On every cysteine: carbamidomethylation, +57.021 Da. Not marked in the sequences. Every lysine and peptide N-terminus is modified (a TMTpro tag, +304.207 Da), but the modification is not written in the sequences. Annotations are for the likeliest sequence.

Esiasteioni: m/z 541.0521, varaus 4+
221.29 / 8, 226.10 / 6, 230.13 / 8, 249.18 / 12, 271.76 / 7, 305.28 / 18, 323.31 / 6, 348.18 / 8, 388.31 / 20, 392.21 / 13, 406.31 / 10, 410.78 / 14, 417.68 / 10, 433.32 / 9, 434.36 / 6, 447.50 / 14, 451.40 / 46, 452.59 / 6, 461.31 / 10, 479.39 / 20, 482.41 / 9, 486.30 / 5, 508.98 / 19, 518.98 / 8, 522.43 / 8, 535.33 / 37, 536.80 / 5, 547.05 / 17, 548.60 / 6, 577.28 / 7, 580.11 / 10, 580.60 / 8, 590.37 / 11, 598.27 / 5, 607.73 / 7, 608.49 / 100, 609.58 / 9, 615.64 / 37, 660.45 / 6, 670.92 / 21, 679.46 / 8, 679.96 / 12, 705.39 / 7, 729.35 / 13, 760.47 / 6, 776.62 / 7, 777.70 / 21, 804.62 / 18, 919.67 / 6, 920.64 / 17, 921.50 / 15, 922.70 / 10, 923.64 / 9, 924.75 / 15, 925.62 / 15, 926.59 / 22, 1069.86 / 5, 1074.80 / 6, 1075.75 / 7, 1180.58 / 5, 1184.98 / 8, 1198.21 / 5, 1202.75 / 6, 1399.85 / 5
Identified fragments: 451.40 [y1] | 607.73 [y2] | 482.41 [y5^2] | 547.05 [y6^2] | 615.64 [y7^2] | 410.78 [y7^3] | 679.46 [y8^2] | 729.35 [y9^2] | 777.70 [y10^2] | 518.98 [y10^3] | 392.21 [b1] | 479.39 [b2] | 608.49 [b3] | 705.39 [b4] | 804.62 [b5] | 1069.86 [b7] | 535.33 [b7^2] | 433.32 [y1-18] | 1074.80 [y6-18] | 1075.75 [y6-17] | 461.31 [b2-18] | 776.62 [a5] | 590.37 [b3-18 or y2-17] | 536.80 [parent-18^4] | 452.59 [y1 isotope] | 609.58 [b3 isotope]
Ranked matches:
  SSEPVQHEENIRK [99%]
Mods: only the fixed ones; Calculated monoisotopic mass: 2160.1784 Da; Precursor mass error: +0.4 ppm; Backbone bonds with an ion: 10 of 12; Protein's organism: Mus musculus; Stretches of unproven order: E9-I11

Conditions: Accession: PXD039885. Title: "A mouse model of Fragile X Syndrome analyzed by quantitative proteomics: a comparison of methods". Organism of origin: Mus musculus. Cryopulverized cerebellum lysed by sonication, DTT/CAA, SP3 cleanup and on-bead Trypsin/LysC digestion; TMTpro labeling and high pH reverse phase fractionation; EASY-nLC 1200, 50 cm EASY-Spray column, Orbitrap Eclipse with MS2, SPS-MS3 or RTS-MS3 acquisition. Conditions of this sample: material: cerebellum; tmt mix: wild type and Fmr1 knockout. The digestion used trypsin. Fragmentation by HCD; spectra measured on Orbitrap Eclipse. Fragment masses are of low resolution, good to about 0.5 m/z.